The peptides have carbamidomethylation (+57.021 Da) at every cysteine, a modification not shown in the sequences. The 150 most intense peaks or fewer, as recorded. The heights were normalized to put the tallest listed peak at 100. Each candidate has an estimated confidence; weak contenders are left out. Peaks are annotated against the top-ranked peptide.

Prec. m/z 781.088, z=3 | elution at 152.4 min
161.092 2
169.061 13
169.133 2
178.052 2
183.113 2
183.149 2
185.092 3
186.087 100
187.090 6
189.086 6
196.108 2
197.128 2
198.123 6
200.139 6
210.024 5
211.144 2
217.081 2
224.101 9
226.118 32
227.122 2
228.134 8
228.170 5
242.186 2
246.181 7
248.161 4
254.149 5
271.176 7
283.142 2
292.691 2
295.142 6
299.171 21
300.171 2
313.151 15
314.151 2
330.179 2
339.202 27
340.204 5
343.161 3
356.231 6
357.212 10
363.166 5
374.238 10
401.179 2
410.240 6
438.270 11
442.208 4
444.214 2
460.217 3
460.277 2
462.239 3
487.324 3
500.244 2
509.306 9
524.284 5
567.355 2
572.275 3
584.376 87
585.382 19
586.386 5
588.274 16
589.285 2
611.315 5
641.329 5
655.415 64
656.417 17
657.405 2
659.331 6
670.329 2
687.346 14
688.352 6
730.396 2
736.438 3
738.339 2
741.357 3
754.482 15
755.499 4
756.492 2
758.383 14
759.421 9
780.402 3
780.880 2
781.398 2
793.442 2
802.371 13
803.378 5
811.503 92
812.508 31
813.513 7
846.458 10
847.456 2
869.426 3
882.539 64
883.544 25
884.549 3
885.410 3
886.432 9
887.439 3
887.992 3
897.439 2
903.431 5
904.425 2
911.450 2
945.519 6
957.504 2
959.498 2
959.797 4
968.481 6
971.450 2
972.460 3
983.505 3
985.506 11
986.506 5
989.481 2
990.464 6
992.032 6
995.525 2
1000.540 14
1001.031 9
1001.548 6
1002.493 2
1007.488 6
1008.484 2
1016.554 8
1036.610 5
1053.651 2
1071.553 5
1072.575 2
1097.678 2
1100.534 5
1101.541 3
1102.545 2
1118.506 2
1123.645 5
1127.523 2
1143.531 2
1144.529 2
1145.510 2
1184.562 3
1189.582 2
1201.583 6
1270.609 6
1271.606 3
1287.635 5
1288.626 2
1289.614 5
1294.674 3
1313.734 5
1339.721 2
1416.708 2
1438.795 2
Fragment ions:
y2	246.18
y3	374.24
y4	487.32
y5	584.38
y5(2+)	292.69
y6	655.42
y7	754.48
y8	811.50
y9	882.54
b2	186.09
b3	299.17
b5	524.28
b6	611.32
b7	758.38
b8	886.43
b9	985.51
b10	1100.53
b11	1201.58
y2-H2O	228.17
y3-H2O	356.23
y3-NH3	357.21
y5-NH3	567.36
y10-NH3	1036.61
y11-NH3	1123.65
y13-NH3	1339.72
y14-NH3	1438.80
b2-NH3	169.06
b7-NH3	741.36
b9-NH3	968.48
b11-NH3	1184.56
b12-H2O	1270.61
a3	271.18
TS-CO internal	161.09
LP-CO internal	183.15
TS internal	189.09
PQ-CO internal	198.12
NL-CO internal	200.14
LP internal	211.14
DT internal	217.08
PQ internal	226.12
NL internal	228.13
PQS-H2O internal	295.14
PQS internal	313.15
SK[+43.0058]A internal	330.18
LPQ internal	339.20
QVD internal	343.16
QSF internal	363.17
APLQ internal	410.24
PLQV internal	438.27
PQSF internal	460.22
PQSFQ internal	588.27
PQSFQV internal	687.35
b2 13C	187.09
PQ internal 13C	227.12
LPQ internal 13C	340.20
y5 13C	585.38
y5 13C2	586.39
y6 13C	656.42
PQSFQV internal 13C	688.35
y8 13C	812.51
y8 13C2	813.51
y9 13C	883.54
y9 13C2	884.55
b8 13C	887.44
b9 13C	986.51
b10 13C	1101.54
b10 13C2	1102.55
b12-H2O 13C	1271.61
Assignment: ANLPQSFQVDTSK[+43.0058]AGVAPLQVK [0.99]
Modified residues: carbamylation on K13
Molecular formula: C103H169N29O33
Calculated monoisotopic mass: 2340.2438 Da
Share of listed intensity explained: 75%
Bond coverage: 17 of 21
Protein's organism: Homo sapiens
Precursor neutral mass: 2340.242 Da

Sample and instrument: The sample was prepared from Homo sapiens. Sequential extraction of vein tissue: 0.5 M NaCl, 0.08% SDS, 4 M guanidine hydrochloride; in-solution tryptic digest; nanoLC-MS/MS on Q Exactive Plus, data-dependent acquisition. Sample conditions: material: saphenous vein tissue; clinical group: varicose vein; extract: 4 M guanidine hydrochloride extract. Digest: trypsin. Tandem mass spectra were obtained by HCD.